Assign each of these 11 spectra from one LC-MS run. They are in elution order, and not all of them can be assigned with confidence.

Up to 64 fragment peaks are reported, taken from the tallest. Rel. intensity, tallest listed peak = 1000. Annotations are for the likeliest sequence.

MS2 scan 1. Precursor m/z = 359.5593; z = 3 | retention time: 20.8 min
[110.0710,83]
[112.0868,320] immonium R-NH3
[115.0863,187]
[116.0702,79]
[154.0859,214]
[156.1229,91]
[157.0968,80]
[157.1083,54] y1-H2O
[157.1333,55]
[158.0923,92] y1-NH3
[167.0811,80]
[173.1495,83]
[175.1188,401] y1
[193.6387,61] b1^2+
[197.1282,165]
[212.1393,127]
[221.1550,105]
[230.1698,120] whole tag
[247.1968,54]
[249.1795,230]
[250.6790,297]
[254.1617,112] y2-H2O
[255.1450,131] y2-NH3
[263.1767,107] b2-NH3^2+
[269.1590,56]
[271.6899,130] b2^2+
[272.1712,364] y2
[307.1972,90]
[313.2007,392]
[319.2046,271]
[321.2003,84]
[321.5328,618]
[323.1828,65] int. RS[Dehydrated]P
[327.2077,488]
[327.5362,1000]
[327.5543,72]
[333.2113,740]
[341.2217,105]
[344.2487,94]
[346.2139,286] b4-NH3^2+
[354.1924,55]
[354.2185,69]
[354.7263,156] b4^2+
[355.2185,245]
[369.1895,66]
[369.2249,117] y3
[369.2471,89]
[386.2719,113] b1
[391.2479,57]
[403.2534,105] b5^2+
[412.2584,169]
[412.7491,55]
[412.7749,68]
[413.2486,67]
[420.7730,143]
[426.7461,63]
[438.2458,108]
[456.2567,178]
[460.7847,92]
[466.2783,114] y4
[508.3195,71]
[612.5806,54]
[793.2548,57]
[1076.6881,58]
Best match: [TMT6plex]-RRS[Dehydrated]PPPR
Probability: 90%
Calculated monoisotopic mass: 1075.6566 Da
Error: -0.5 ppm
Intensity explained: 27%
Bonds covered: 6 of 6

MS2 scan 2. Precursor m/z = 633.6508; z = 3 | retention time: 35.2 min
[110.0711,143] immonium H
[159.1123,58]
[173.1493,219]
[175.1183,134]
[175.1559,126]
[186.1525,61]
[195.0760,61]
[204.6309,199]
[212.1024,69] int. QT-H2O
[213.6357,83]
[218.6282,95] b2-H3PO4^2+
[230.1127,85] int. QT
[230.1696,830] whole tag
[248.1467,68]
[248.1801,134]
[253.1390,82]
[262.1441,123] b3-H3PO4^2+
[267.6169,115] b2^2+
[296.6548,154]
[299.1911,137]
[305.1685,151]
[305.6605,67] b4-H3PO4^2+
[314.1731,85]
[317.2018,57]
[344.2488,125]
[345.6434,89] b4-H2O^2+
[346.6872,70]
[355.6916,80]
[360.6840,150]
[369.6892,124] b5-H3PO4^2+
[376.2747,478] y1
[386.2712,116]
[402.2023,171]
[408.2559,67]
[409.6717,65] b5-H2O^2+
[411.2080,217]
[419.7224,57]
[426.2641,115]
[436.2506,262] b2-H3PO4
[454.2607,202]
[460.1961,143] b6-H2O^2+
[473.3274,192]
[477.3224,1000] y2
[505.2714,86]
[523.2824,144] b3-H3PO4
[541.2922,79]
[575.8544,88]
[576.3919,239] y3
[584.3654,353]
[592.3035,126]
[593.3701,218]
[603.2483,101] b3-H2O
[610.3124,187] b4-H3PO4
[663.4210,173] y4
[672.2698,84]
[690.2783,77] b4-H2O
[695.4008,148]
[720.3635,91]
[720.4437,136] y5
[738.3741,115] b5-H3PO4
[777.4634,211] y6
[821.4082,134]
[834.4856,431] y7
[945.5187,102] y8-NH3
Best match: [TMT6plex]-S[Phospho]HSSQTQGGGSVTK[TMT6plex]
Probability: 70%
Alternatives: [TMT6plex]-SHSS[Phospho]QTQGGGSVTK[TMT6plex] (20%); [TMT6plex]-SHS[Phospho]SQTQGGGSVTK[TMT6plex] (10%)
From protein: Prelamin-A/C (LMNA, P02545)

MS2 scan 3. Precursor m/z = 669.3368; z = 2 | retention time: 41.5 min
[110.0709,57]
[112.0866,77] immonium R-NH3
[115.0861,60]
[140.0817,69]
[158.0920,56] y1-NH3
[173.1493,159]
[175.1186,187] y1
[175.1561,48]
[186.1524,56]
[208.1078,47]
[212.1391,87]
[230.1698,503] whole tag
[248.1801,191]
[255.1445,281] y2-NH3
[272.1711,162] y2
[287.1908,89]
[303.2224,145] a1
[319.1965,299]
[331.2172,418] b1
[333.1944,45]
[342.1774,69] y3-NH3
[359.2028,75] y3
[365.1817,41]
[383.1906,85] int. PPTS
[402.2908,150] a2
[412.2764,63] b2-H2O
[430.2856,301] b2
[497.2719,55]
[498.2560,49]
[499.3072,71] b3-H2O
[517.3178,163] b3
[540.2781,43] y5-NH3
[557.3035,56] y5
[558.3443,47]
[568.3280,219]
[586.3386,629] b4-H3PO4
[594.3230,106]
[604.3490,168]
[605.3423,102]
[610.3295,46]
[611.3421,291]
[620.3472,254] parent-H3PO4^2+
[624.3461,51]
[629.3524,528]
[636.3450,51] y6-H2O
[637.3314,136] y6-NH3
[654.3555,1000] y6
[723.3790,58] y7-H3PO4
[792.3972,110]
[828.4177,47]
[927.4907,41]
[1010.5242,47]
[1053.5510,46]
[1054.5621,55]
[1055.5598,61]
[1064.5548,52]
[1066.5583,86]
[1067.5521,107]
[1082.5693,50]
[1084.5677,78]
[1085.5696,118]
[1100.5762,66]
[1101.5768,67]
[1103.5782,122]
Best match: [TMT6plex]-TVSS[Phospho]PPTSPR
Probability: 98%
Calculated monoisotopic mass: 1336.6591 Da
Error: -0.0 ppm
Intensity explained: 55%
Bonds covered: 8 of 9
From protein: Signal recognition particle subunit SRP72 (SRP72, O76094)

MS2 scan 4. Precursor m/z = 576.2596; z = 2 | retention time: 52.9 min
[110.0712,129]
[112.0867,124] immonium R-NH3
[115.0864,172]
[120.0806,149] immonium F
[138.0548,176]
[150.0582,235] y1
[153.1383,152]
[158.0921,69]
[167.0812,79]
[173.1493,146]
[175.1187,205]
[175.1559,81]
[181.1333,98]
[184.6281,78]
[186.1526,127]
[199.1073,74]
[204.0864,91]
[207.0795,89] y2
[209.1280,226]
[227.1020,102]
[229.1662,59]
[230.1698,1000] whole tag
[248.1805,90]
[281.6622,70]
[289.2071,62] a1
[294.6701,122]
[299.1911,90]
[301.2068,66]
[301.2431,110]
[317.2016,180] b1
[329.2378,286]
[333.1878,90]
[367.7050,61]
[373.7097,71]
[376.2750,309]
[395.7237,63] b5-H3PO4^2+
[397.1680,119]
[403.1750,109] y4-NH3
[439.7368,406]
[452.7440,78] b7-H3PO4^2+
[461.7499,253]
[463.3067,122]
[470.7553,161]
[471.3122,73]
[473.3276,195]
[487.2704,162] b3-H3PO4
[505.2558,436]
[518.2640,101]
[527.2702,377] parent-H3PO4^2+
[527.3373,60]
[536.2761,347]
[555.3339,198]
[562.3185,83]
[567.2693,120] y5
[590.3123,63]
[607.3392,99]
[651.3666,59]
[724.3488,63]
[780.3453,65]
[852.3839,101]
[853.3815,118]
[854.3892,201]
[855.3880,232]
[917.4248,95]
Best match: [TMT6plex]-STS[Phospho]FRGGM
Probability: 45%
Alternatives: [TMT6plex]-S[Phospho]TSFRGGM (25%); [TMT6plex]-ST[Phospho]SFRGGM (15%)
From protein: Keratin, type I cytoskeletal 18 (KRT18, P05783)

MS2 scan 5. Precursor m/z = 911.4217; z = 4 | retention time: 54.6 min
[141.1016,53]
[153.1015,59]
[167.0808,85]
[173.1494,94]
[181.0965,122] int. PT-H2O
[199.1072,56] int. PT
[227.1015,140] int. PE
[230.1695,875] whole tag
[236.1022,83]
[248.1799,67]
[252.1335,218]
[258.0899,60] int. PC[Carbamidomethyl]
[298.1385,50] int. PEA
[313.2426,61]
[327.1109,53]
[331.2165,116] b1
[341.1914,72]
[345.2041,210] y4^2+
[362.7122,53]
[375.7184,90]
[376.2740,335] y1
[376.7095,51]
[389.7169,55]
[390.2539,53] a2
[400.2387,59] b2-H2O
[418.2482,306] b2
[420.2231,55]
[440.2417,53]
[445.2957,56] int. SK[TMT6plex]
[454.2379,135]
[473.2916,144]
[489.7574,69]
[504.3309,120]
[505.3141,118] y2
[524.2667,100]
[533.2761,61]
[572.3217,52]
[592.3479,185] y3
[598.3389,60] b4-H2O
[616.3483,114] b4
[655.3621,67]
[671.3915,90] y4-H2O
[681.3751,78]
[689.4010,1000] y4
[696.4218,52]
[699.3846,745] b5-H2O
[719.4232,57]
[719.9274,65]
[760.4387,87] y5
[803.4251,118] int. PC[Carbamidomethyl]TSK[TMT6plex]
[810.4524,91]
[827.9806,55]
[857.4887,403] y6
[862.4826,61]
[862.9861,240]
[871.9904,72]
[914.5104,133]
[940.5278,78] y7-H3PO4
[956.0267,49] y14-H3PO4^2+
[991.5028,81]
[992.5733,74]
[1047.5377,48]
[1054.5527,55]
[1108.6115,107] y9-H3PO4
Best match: [TMT6plex]-TSPTTPEAS[Phospho]ATNS[Phospho]PC[Carbamidomethyl]TSK[TMT6plex]PAT[Phospho]PAPSEK[TMT6plex]
Probability: 50%
Alternatives: [TMT6plex]-TSPTTPEASAT[Phospho]NS[Phospho]PC[Carbamidomethyl]TSK[TMT6plex]PAT[Phospho]PAPSEK[TMT6plex] (20%); [TMT6plex]-TSPTT[Phospho]PEAS[Phospho]ATNS[Phospho]PC[Carbamidomethyl]TSK[TMT6plex]PATPAPSEK[TMT6plex] (5%); [TMT6plex]-TSPTTPEAS[Phospho]AT[Phospho]NSPC[Carbamidomethyl]TSK[TMT6plex]PAT[Phospho]PAPSEK[TMT6plex] (5%)

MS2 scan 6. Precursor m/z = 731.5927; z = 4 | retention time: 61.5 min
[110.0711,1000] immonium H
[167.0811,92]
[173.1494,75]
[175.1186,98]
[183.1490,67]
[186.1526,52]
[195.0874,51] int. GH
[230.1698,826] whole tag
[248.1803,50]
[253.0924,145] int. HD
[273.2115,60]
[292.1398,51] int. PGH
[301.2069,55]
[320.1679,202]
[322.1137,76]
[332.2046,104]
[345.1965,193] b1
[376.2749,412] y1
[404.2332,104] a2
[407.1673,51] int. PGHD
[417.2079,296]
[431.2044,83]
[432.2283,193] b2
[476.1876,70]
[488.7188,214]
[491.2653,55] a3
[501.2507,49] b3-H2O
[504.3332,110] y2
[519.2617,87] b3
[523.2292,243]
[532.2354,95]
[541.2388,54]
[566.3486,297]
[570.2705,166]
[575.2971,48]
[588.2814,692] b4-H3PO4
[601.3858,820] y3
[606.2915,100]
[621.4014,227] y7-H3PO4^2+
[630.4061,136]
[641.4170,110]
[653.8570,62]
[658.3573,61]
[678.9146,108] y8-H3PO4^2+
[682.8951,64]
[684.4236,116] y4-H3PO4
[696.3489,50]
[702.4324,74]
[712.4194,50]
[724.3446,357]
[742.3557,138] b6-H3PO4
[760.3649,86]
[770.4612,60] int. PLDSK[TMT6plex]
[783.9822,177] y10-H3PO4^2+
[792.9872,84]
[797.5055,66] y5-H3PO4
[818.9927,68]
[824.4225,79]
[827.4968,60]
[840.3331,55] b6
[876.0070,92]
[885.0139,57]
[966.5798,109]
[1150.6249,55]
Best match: [TMT6plex]-DSSS[Phospho]PGHDS[Phospho]PLDSK[TMT6plex]IT[Phospho]PQK[TMT6plex]
Probability: 55%
Alternatives: [TMT6plex]-DSSS[Phospho]PGHDS[Phospho]PLDS[Phospho]K[TMT6plex]ITPQK[TMT6plex] (40%)
From protein: Treslin (TICRR, Q7Z2Z1)

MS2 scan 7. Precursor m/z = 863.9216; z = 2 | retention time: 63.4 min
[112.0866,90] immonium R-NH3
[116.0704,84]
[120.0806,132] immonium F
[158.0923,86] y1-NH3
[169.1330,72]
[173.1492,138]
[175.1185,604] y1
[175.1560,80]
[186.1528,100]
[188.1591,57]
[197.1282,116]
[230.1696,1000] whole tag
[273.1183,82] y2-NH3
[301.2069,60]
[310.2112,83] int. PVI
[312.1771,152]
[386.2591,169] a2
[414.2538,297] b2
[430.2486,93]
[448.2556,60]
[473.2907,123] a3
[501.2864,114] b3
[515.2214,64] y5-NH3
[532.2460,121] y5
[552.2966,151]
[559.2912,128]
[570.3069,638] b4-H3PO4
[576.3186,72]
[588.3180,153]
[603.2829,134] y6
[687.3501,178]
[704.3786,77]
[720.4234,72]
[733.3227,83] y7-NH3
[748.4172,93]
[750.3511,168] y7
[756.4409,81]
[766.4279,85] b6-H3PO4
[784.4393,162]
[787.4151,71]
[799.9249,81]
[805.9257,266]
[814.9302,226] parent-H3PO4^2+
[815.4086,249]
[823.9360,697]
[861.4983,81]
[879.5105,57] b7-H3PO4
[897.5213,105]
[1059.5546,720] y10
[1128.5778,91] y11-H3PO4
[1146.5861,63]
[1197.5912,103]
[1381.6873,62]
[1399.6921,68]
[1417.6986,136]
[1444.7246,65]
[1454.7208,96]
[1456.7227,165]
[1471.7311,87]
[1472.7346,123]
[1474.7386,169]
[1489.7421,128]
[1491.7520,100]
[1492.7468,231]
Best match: [TMT6plex]-PSSS[Phospho]PVIFAGGQDR
Probability: 95%
Calculated monoisotopic mass: 1725.8290 Da
Error: -0.2 ppm
Intensity explained: 49%
Bonds covered: 7 of 13
From protein: Poly(rC)-binding protein 2 (PCBP2, Q15366)

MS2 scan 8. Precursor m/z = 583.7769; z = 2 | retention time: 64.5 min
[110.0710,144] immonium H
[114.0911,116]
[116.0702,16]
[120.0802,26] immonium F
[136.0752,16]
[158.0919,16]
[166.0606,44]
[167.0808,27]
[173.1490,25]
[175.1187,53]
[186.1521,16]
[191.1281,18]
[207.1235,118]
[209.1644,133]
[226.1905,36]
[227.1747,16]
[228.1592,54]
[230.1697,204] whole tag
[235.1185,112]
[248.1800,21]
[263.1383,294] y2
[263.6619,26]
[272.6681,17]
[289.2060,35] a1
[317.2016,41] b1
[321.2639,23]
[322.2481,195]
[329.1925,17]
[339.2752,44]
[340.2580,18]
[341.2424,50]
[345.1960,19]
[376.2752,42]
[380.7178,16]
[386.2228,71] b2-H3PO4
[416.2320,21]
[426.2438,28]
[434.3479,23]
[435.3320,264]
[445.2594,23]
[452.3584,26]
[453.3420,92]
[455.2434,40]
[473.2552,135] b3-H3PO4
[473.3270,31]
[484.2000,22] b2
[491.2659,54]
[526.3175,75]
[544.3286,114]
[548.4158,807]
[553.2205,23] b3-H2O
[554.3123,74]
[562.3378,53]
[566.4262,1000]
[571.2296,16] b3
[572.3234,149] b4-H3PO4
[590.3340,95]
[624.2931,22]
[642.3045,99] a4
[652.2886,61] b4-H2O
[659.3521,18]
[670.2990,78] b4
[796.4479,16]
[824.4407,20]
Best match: [TMT6plex]-SS[Phospho]SVPHPF
Probability: 90%
Alternatives: [TMT6plex]-S[Phospho]SSVPHPF (5%)
Calculated monoisotopic mass: 1165.5372 Da
Error: +1.8 ppm
Intensity explained: 25%
Bonds covered: 5 of 7
From protein: Rho guanine nucleotide exchange factor 16 (ARHGEF16, Q5VV41)

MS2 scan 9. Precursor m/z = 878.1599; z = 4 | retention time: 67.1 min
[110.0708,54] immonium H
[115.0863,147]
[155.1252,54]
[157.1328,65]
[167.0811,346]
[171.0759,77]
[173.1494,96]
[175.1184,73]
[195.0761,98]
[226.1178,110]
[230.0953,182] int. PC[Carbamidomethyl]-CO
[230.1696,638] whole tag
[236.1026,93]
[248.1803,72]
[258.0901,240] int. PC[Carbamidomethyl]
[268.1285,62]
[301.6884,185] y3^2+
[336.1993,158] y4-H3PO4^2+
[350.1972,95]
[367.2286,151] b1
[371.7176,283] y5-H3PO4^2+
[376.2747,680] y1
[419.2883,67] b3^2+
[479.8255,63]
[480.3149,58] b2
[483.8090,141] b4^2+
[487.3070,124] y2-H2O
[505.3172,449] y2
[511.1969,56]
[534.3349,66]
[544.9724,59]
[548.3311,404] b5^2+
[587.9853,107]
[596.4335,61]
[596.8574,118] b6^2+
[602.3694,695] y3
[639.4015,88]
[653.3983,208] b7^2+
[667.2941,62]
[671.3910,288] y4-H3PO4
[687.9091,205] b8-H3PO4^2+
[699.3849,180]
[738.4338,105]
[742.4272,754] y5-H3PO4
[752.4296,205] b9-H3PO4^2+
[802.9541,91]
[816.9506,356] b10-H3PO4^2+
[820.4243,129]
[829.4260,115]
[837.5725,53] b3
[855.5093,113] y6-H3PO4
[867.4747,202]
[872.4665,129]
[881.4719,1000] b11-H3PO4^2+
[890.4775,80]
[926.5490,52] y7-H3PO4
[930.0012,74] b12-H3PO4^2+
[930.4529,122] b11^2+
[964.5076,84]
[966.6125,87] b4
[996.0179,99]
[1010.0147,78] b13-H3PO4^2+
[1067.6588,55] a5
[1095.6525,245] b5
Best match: [TMT6plex]-HIK[TMT6plex]EEPLS[Phospho]EEEPC[Carbamidomethyl]TS[Phospho]TAIAS[Phospho]PEK[TMT6plex]
Probability: 40%
Alternatives: [TMT6plex]-HIK[TMT6plex]EEPLS[Phospho]EEEPC[Carbamidomethyl]TST[Phospho]AIAS[Phospho]PEK[TMT6plex] (30%); [TMT6plex]-HIK[TMT6plex]EEPLS[Phospho]EEEPC[Carbamidomethyl]T[Phospho]STAIAS[Phospho]PEK[TMT6plex] (30%)
From protein: Nucleolar protein 58 (NOP58, Q9Y2X3)

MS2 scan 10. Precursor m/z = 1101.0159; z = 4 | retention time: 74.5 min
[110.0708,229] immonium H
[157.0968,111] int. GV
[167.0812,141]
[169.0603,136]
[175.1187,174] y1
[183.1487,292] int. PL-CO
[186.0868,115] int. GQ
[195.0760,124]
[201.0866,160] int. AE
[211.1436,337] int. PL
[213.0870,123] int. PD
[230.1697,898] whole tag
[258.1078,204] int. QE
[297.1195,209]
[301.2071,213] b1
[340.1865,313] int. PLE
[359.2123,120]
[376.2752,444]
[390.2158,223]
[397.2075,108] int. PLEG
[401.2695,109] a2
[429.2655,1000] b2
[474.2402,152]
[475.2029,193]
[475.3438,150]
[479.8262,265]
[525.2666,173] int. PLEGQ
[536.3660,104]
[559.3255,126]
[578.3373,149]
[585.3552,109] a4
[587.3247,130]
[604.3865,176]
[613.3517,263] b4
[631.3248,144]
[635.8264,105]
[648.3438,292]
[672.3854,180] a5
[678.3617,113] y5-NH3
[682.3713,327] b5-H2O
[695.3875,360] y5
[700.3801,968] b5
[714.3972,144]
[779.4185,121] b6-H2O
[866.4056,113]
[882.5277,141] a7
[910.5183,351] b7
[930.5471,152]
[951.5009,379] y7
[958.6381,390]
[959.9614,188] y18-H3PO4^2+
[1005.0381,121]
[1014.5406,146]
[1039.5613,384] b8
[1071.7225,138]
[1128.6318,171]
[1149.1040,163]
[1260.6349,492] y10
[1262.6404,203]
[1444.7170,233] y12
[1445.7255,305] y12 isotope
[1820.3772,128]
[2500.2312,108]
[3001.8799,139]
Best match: [TMT6plex]-AQPSSPLEGQAEGVETTGSQEAPGGGHS[Phospho]PSPPDQQPIYFR with an M+1 precursor
Probability: 85%
Calculated monoisotopic mass: 4399.0233 Da
Intensity explained: 63%
Bonds covered: 11 of 39
From protein: Autophagy-related protein 2 homolog A (ATG2A, Q2TAZ0)

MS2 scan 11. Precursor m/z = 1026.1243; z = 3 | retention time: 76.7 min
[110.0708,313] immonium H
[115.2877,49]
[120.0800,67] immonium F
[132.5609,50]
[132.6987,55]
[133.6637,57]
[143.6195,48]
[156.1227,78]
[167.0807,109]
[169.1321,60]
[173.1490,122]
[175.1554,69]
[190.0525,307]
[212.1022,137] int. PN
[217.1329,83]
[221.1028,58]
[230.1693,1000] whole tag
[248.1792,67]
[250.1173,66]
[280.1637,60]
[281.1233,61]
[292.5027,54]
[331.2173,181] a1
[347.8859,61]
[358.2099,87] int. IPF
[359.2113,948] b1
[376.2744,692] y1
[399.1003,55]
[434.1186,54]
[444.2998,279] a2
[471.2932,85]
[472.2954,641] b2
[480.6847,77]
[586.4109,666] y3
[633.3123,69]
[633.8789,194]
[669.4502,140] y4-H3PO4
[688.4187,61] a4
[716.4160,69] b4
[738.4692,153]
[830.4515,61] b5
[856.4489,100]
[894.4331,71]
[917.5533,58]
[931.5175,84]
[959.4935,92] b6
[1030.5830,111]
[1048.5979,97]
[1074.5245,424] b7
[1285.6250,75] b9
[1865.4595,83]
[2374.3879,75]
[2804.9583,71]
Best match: [TMT6plex]-EIPFNEDPNPNTHS[Phospho]S[Phospho]GPST[Phospho]PLK[TMT6plex]
Probability: 20%
Alternatives: [TMT6plex]-EIPFNEDPNPNTHS[Phospho]SGPS[Phospho]T[Phospho]PLK[TMT6plex] (15%); [TMT6plex]-EIPFNEDPNPNTHSS[Phospho]GPS[Phospho]T[Phospho]PLK[TMT6plex] (15%); [TMT6plex]-EIPFNEDPNPNT[Phospho]HS[Phospho]SGPST[Phospho]PLK[TMT6plex] (15%)

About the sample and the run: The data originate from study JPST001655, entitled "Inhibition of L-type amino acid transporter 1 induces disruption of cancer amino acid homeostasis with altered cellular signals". The analysed material came from Homo sapiens. Conditions of this sample: material: biliary tract cancer cells; strain: KKU-100; time: 15 min; extract: Fe(III)-IMAC phosphopeptide enrichment. The protease used was trypsin. Spectra from Q Exactive.